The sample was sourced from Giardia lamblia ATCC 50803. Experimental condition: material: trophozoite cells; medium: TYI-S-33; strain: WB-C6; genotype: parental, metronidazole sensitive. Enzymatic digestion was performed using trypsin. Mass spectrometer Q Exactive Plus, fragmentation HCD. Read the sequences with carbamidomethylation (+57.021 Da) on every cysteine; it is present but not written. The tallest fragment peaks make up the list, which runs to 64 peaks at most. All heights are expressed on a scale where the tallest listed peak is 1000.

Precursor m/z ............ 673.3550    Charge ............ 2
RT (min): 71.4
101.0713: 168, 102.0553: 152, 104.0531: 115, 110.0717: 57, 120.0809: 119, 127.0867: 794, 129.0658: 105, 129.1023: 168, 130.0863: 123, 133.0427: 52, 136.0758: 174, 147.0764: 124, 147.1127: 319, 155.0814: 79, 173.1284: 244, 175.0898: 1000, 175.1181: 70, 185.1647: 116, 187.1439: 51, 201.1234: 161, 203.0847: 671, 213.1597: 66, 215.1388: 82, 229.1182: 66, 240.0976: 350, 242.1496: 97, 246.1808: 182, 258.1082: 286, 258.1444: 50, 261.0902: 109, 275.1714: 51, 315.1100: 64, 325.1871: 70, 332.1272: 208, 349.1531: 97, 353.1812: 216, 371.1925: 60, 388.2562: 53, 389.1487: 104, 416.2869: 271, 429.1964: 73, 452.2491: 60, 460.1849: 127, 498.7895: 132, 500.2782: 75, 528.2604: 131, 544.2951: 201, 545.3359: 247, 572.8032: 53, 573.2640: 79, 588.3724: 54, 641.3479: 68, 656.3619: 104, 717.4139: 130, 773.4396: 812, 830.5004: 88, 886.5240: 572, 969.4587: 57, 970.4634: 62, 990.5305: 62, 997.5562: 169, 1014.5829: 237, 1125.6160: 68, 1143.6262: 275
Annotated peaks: [(147.1127, "y1 +K"), (246.1808, "y2 +V"), (416.2869, "y4 +GL"), (773.4396, "y7 +VEE"), (886.5240, "y8 +L"), (1014.5829, "y9 +Q"), (1143.6262, "y10 +E"), (203.0847, "b2 +AM"), (332.1272, "b3 +E"), (460.1849, "b4 +Q"), (573.2640, "b5 +L"), (129.1023, "y1-H2O"), (130.0863, "y1-NH3"), (656.3619, "y6-H2O"), (997.5562, "y9-NH3"), (498.7895, "y9-H2O 2+"), (1125.6160, "y10-H2O"), (175.0898, "a2"), (185.1647, "int LV-CO"), (213.1597, "int LV"), (229.1182, "int VE"), (240.0976, "int EQ-H2O"), (242.1496, "int QL"), (258.1082, "int EQ"), (261.0902, "int ME"), (353.1812, "int EQL-H2O"), (371.1925, "int EQL"), (389.1487, "int MEQ"), (429.1964, "int EEGL"), (101.0713, "immonium Q"), (102.0553, "immonium E"), (104.0531, "immonium M")]
Best match: AMEQLVEEGLVK
Confidence: 99%
PTMs: none; Formula: C58H100N14O20S; Monoisotopic mass: 1344.6959 Da; Precursor error: -0.3 ppm; Share of listed intensity explained: 66%; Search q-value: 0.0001; Residues whose order the peaks leave open: A1-M2, V6-E8, G9-L10
Probably co-isolated: VTGPCIESILQK, 2+, precursor 672.86. Ions: b2 201.1234, b3 258.1444, y2 275.1714, y3 388.2562, y5 588.3724, y6 717.4139, y7 830.5004, y8 990.5305